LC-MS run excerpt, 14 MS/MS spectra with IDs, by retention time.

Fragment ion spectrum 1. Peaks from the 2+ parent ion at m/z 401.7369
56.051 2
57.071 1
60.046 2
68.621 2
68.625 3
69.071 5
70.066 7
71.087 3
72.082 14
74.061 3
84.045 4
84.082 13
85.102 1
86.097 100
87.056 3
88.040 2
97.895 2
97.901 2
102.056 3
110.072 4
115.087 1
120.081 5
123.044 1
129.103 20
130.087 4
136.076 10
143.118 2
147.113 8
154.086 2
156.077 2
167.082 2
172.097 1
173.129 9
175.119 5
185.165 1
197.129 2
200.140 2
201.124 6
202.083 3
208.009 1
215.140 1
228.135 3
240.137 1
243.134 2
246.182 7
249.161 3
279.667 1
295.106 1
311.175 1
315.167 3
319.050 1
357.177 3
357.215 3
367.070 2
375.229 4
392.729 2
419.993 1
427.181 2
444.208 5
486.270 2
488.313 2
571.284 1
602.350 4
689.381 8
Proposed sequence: ISNIEVK
Certainty: 98%
Formula: C35H63N9O12; Intensity explained: 73%; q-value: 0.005; Residues the ladder does not order: none
Peak assignments: immonium L/I = 86.097, y(1)-H2O = 129.103, immonium V = 72.082, immonium K-NH3 = 84.082, a(2) = 173.129, y(1) = 147.113, y(6) = 689.381, y(2) = 246.182, b(2) = 201.124, int(SNIE) = 444.208, immonium E-H2O = 84.045, y(5) = 602.350, y(1)-NH3 = 130.087, y(3) = 375.229, y(3)-H2O = 357.215, b(3) = 315.167, int(NIE) = 357.177, immonium E = 102.056, int(SN) = 202.083, immonium N = 87.056, int(NI) = 228.135, y(4) = 488.313, int(IE) = 243.134, p-H2O++ = 392.729, immonium S = 60.046, int(NI-CO) = 200.140, int(IE-CO) = 215.140

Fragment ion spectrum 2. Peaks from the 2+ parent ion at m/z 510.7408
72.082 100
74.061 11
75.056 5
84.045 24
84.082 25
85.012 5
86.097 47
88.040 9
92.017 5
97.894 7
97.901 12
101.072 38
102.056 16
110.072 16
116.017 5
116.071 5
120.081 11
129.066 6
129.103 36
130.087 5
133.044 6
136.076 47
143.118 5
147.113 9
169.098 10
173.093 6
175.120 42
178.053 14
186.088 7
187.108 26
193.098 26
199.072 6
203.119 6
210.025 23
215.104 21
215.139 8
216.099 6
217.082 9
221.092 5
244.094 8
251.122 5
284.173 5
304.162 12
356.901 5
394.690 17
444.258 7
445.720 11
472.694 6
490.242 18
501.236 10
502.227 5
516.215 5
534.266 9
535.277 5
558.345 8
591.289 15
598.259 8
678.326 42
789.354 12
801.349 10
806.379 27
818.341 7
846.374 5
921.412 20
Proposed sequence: VDQSTWER
Certainty: 99%
Formula: C43H65N13O16; Intensity explained: 48%; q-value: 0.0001; Residues the ladder does not order: none
Peak assignments: immonium V = 72.082, y(1) = 175.120, y(5) = 678.326, immonium Q = 101.072, y(6) = 806.379, a(2) = 187.108, immonium E-H2O = 84.045, b(2) = 215.104, y(7) = 921.412, y(3) = 490.242, y(6)-H2O++ = 394.690, immonium E = 102.056, y(4) = 591.289, y(6)-NH3 = 789.354, y(2) = 304.162, immonium T = 74.061, immonium D = 88.040, p-NH3++ = 502.227, b(7) = 846.374

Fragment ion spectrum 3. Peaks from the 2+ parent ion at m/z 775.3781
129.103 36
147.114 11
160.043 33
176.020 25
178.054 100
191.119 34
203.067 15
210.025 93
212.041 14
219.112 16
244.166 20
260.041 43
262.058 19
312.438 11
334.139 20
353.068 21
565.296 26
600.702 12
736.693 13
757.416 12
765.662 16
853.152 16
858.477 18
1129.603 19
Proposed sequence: AFDSPSSSSANLAAPK
Certainty: 90%
Formula: C66H104N18O25; Intensity explained: 31%; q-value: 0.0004; Residues the ladder does not order: A1-F2, P5-S7, S8-A14
Peak assignments: y(1)-H2O = 129.103, a(2) = 191.119, y(12)++ = 565.296, y(2) = 244.166, b(3) = 334.139, y(12) = 1129.603, y(9) = 858.477, b(2) = 219.112, y(1) = 147.114

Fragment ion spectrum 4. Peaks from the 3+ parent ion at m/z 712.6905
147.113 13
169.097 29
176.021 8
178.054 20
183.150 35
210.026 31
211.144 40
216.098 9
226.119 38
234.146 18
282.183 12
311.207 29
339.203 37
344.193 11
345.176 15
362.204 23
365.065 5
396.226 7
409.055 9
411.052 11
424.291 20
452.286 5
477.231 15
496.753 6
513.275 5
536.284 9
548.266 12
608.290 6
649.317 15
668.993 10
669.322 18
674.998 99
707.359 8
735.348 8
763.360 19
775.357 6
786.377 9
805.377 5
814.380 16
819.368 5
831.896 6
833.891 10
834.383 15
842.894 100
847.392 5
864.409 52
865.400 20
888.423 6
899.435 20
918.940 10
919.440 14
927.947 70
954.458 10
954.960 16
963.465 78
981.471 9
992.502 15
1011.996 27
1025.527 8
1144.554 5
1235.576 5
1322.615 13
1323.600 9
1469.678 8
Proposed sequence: LPAGLGGTFSNEKTNTADQSK
Certainty: 99%
Formula: C90H146N26O34; Intensity explained: 82%; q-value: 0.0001; Residues the ladder does not order: G7-T8, N11-E12
Peak assignments: y(16)++ = 842.894, y(20)+++ = 674.998, y(19)++ = 963.465, y(18)++ = 927.947, y(8) = 864.409, b(2) = 211.144, int(PAG) = 226.119, b(4) = 339.203, a(2) = 183.150, a(4) = 311.207, int(PA) = 169.097, y(20)++ = 1011.996, y(3) = 362.204, y(17)++ = 899.435, a(5) = 424.291, y(7) = 763.360, y(2) = 234.146, y(15)++ = 814.380, y(19)-NH3++ = 954.960, y(4) = 477.231, y(6) = 649.317, y(16)-NH3++ = 834.383, y(3)-NH3 = 345.176, y(9) = 992.502, y(18)-NH3++ = 919.440, y(12) = 1322.615, y(1) = 147.113, b(3) = 282.183, y(5) = 548.266, y(3)-H2O = 344.193, y(19)-H2O++ = 954.458, y(18)-H2O++ = 918.940, y(16)-H2O++ = 833.891, int(TN) = 216.098, y(13) = 1469.678, y(13)++ = 735.348, int(PAGLG) = 396.226, y(9)++ = 496.753, y(15)-H2O++ = 805.377, b(12) = 1144.554, y(11) = 1235.576, b(5) = 452.286

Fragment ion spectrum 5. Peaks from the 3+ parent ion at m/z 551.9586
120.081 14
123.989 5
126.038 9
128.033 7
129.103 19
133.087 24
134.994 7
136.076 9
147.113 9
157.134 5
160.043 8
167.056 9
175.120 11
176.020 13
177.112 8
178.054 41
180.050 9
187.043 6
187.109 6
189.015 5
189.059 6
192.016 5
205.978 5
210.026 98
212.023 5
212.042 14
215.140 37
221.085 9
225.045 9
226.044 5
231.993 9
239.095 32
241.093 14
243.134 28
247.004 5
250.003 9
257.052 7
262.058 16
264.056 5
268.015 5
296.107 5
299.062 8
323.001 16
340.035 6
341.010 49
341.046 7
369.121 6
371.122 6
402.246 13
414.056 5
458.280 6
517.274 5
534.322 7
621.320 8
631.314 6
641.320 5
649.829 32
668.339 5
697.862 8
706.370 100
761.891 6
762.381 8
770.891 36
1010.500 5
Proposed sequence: IEIGPRDLENDQVR
Certainty: 99%
Formula: C69H116N22O25; Intensity explained: 34%; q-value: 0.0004; Residues the ladder does not order: P5-E9, Q12-V13
Peak assignments: y(12)++ = 706.370, a(2) = 215.140, y(13)++ = 770.891, y(11)++ = 649.829, b(2) = 243.134, y(3) = 402.246, y(1) = 175.120, y(12)-NH3++ = 697.862, y(10)++ = 621.320, y(13)-NH3++ = 762.381, y(5) = 631.314, y(13)-H2O++ = 761.891, y(11)-NH3++ = 641.320, y(4) = 517.274

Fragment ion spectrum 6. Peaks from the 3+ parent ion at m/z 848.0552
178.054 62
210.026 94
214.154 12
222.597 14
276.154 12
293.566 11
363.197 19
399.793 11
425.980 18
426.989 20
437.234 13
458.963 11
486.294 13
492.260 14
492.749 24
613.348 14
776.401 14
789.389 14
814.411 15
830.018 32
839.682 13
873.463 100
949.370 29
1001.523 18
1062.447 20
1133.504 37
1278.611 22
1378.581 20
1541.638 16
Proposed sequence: SMDGARDSEIAMGGYQPYHLSTR
Certainty: 90%
Formula: C106H164N32O37S2; Intensity explained: 51%; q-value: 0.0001; Residues the ladder does not order: S1-E9, H19-L20, S21-R23
Peak assignments: y(7) = 873.463, b(11) = 1133.504, b(9) = 949.370, y(8)-NH3++ = 492.749, y(11) = 1278.611, b(14) = 1378.581, b(10) = 1062.447, y(3) = 363.197, y(8) = 1001.523, b(15) = 1541.638, y(5) = 613.348, y(6) = 776.401, y(8)-H2O++ = 492.260, y(7)++ = 437.234

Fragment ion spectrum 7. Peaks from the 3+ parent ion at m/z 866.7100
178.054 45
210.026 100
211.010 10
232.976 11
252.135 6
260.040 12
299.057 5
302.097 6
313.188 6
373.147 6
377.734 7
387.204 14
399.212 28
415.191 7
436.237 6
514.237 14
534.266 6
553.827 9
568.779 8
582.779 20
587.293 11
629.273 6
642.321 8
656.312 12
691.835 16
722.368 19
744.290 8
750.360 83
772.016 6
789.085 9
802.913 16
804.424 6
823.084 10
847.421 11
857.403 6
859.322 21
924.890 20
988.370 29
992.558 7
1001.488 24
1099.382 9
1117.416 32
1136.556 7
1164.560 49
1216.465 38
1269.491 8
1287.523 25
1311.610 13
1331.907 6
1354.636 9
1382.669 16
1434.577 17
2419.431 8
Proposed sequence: MREIGYPPGYFAVEEDDDDHSR
Certainty: 99%
Formula: C112H160N30O40S; Intensity explained: 61%; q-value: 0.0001; Residues the ladder does not order: M1-G5, P8-G9, H20-R22
Peak assignments: b(6) = 750.360, b(10) = 1164.560, y(10) = 1216.465, y(9) = 1117.416, y(8) = 988.370, y(3) = 399.212, y(11) = 1287.523, b(9) = 1001.488, y(7) = 859.322, y(16)++ = 924.890, b(10)++ = 582.779, a(6) = 722.368, y(12) = 1434.577, b(12)++ = 691.835, b(12) = 1382.669, y(4) = 514.237, b(11) = 1311.610, b(11)++ = 656.312, b(5) = 587.293, b(7) = 847.421, y(9)-H2O = 1099.382, y(6) = 744.290, y(11)-H2O = 1269.491, a(10) = 1136.556, int(PPG) = 252.135, y(5) = 629.273

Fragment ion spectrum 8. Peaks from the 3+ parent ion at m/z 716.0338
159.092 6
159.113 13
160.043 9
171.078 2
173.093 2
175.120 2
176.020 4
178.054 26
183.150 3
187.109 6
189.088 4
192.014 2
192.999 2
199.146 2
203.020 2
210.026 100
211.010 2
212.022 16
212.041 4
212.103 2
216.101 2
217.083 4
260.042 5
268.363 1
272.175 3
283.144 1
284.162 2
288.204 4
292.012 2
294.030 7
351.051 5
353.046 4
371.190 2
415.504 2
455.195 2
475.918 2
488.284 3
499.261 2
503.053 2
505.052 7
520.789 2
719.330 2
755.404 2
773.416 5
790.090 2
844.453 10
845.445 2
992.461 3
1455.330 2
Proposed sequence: STLSMQKTDPNVADAVAELR
Certainty: 90%
Formula: C89H152N26O33S; Intensity explained: 12%; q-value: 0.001; Residues the ladder does not order: S1-T2, L3-V12, D14-V16, A17-E18
Peak assignments: y(8) = 844.453, y(7) = 773.416, y(2) = 288.204, b(2) = 189.088, y(4) = 488.284, y(1) = 175.120, b(3)-H2O = 284.162, b(2)-H2O = 171.078, b(4)-H2O = 371.190, y(7)-H2O = 755.404

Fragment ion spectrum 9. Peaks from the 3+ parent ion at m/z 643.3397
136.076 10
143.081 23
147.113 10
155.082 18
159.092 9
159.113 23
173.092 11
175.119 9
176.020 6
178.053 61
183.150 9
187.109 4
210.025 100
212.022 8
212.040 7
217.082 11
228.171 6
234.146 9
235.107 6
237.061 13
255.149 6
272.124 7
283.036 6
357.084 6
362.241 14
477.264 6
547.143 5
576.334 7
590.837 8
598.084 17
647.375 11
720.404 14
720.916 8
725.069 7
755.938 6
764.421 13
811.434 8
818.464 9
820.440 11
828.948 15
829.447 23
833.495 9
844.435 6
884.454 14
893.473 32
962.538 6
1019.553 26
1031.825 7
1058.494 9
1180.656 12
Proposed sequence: AAEESFLSFKELVDKSK
Certainty: 99%
Formula: C87H138N20O29; Intensity explained: 34%; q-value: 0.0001; Residues the ladder does not order: S8-K10, E11-L12
Peak assignments: y(15)++ = 893.473, b(2) = 143.081, y(14)++ isotope = 829.447, y(14)++ = 828.948, y(15)-H2O++ = 884.454, y(3) = 362.241, y(13)++ = 764.421, y(10) = 1180.656, y(14)-NH3++ = 820.440, y(11)++ = 647.375, y(1) = 147.113, y(7) = 818.464, y(2) = 234.146, y(12)++ = 720.916, y(10)++ = 590.837, b(3) = 272.124, y(5) = 576.334, y(4) = 477.264

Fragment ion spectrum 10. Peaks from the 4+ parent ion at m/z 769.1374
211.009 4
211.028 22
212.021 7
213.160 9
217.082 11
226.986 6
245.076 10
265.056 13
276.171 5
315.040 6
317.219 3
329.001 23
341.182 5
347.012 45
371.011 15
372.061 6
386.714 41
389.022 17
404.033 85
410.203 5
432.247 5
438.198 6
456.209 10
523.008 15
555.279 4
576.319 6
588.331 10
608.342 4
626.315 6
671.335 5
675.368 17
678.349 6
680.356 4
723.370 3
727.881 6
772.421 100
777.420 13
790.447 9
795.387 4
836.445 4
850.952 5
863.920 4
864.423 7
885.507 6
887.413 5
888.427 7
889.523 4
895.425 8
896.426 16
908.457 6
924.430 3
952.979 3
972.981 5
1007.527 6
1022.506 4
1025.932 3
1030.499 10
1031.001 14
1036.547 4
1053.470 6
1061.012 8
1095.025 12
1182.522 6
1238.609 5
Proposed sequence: IVFKNNAGYPHNVVFDEDEIPSGVDVAK
Certainty: 99%
Formula: C139H209N35O44; Intensity explained: 40%; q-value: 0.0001; Protein match: Plastocyanin major isoform, chloroplastic (DRT112, P42699); Residues the ladder does not order: I1-V2, F3-Y9, P10-N12, G23-V24, V26-K28
Peak assignments: y(8) = 772.421, y(8)++ = 386.714, y(7) = 675.368, b(18)++ isotope = 1031.001, b(14)++ = 777.420, b(19)++ = 1095.025, b(18)++ = 1030.499, int(PSGVD) = 456.209, y(6) = 588.331, b(2) = 213.160, b(16)++ = 908.457, b(13)++ = 727.881, b(12)++ = 678.349, b(9) = 1007.527, y(9) = 885.507, b(17)++ = 972.981, y(4) = 432.247, b(15)++ = 850.952, int(PSGV) = 341.182, int(PSGVDV) = 555.279, y(3) = 317.219

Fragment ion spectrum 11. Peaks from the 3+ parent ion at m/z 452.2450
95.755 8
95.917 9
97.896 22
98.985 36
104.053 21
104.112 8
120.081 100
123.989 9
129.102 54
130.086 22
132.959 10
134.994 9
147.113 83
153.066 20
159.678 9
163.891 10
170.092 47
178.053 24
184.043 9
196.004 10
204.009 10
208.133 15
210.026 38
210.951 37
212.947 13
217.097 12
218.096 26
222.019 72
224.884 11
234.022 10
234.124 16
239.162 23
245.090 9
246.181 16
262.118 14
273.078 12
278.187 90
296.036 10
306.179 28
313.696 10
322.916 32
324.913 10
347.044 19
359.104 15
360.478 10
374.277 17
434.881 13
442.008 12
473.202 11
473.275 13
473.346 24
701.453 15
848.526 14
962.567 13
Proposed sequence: NMFNFDLVKVK
Certainty: 95%
Formula: C63H99N15O16S; Intensity explained: 34%; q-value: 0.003; Residues the ladder does not order: N1-F3, D6-L7
Peak assignments: immonium F = 120.081, y(1) = 147.113, y(1)-H2O = 129.102, a(2) = 218.096, y(4) = 473.346, y(1)-NH3 = 130.086, immonium M = 104.053, y(3) = 374.277, y(2) = 246.181, y(6) = 701.453, y(7) = 848.526, y(8) = 962.567, y(8)-NH3++ = 473.275

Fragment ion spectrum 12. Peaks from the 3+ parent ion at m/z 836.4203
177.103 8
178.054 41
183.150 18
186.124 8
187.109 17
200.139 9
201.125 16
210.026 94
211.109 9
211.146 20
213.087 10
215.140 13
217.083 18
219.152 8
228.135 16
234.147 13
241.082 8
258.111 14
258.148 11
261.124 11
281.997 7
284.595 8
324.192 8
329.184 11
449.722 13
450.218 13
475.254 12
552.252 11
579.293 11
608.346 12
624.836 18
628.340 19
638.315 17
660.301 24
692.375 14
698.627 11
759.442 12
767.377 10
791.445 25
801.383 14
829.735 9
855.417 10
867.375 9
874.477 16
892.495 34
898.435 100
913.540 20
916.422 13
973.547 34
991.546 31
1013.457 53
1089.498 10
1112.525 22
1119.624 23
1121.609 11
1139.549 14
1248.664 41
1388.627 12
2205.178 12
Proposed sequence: SAVSPHIVTVQEFVDPYYQEAK
Certainty: 98%
Formula: C115H171N27O36; Intensity explained: 56%; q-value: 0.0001; Residues the ladder does not order: S1-V3, S4-H6, Q19-K22
Peak assignments: y(7) = 898.435, y(8) = 1013.457, b(12) = 1248.664, b(9) = 892.495, b(10)-H2O = 973.547, b(10) = 991.546, b(8) = 791.445, b(11) = 1119.624, y(9) = 1112.525, b(12)++ = 624.836, int(VS) = 187.109, y(5) = 638.315, y(2)-NH3 = 201.125, int(VQ) = 228.135, b(9)-H2O = 874.477, y(6) = 801.383, b(7) = 692.375, int(QE) = 258.111, y(7)++ = 449.722, y(4) = 475.254, y(11) = 1388.627, y(3)-H2O = 329.184, b(3) = 258.148, b(6) = 579.293, int(PYYQ) = 552.252, int(PY) = 261.124, int(DP) = 213.087, y(2)-H2O = 200.139

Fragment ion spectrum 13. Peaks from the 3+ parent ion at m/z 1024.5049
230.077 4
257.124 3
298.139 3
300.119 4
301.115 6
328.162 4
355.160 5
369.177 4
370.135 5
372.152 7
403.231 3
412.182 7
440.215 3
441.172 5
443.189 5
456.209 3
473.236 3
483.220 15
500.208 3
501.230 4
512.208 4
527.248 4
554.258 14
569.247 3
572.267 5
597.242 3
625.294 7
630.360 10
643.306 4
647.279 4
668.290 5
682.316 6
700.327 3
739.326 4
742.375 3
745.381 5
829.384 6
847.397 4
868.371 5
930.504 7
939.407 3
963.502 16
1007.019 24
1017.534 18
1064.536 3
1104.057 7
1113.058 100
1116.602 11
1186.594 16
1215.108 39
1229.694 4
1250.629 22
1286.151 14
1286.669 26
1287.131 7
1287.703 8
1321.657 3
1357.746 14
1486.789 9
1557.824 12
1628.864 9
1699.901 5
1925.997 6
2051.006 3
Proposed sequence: SIDGGAAAGFPDSPEAAAEAGLVSGKDNIIDR
Certainty: 99%
Formula: C130H207N37O49; Intensity explained: 80%; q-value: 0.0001; Residues the ladder does not order: S1-G5, P14-E15, A20-G21, G25-K26, N28-I29, I30-R32
Peak assignments: y(22)++ = 1113.058, y(24)++ = 1215.108, y(20)++ = 1007.019, y(25)++ = 1250.629, y(9) = 1017.534, y(23)++ = 1186.594, y(19)++ = 963.502, b(6)-H2O = 483.220, b(7)-H2O = 554.258, y(26)++ = 1286.151, y(13) = 1357.746, y(15) = 1557.824, y(10) = 1116.602, y(5) = 630.360, y(14) = 1486.789, y(16) = 1628.864, b(8)-H2O = 625.294, b(5)-H2O = 412.182, y(22)-H2O++ = 1104.057, y(8) = 930.504, y(19) = 1925.997, int(DGGA) = 301.115, b(10)-H2O = 829.384, b(9)-H2O = 682.316, y(6) = 745.381, y(17) = 1699.901, b(7) = 572.267, b(4)-H2O = 355.160, b(10) = 847.397, b(8) = 643.306, b(6) = 501.230, int(PDS) = 300.119, int(PEAA) = 369.177, y(11) = 1229.694, int(DN) = 230.077, a(6) = 473.236, b(3)-H2O = 298.139, int(GGAA) = 257.124, y(21)++ = 1064.536, b(9) = 700.327, y(27)++ = 1321.657, y(3) = 403.231, int(PEAAA) = 440.215

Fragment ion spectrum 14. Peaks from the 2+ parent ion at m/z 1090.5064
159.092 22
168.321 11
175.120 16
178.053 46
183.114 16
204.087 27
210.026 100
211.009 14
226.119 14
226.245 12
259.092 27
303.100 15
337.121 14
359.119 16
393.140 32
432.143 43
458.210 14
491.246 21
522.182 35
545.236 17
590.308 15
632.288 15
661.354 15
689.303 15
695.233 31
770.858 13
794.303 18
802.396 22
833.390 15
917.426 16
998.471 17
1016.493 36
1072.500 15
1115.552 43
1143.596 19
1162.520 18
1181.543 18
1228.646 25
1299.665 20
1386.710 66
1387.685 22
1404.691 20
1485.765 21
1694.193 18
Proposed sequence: (ac)-MYGGDEVSAIVVDLGSHTC(cam)K
Certainty: 99%
Formula: C92H146N24O33S2; Intensity explained: 39%; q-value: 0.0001; Residues the ladder does not order: M1-Y2, G3-E6, S16-K20
Peak assignments: y(13) = 1386.710, y(10) = 1115.552, y(9) = 1016.493, int(YGGD) = 393.140, b(6) = 695.233, y(11) = 1228.646, y(7) = 802.396, y(14) = 1485.765, y(12) = 1299.665, b(7) = 794.303, y(9)-H2O = 998.471, int(GGDE) = 359.119, y(8) = 917.426, y(6) = 689.303, y(5) = 632.288, b(2) = 337.121

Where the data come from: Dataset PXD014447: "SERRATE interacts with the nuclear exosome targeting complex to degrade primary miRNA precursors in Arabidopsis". Sample organism: Arabidopsis thaliana. Co-immunoprecipitation with tagged NEXT complex subunits (ZCCHC8A, ZCCHC8B, RBM7) and SERRATE from Arabidopsis flowers was used to identify interaction partners, compared with control IPs in wild-type Col-0. The study tests whether SERRATE recruits the nuclear exosome targeting complex to degrade primary miRNA precursors. Enzyme used for proteolysis: trypsin. MS used: Q Exactive.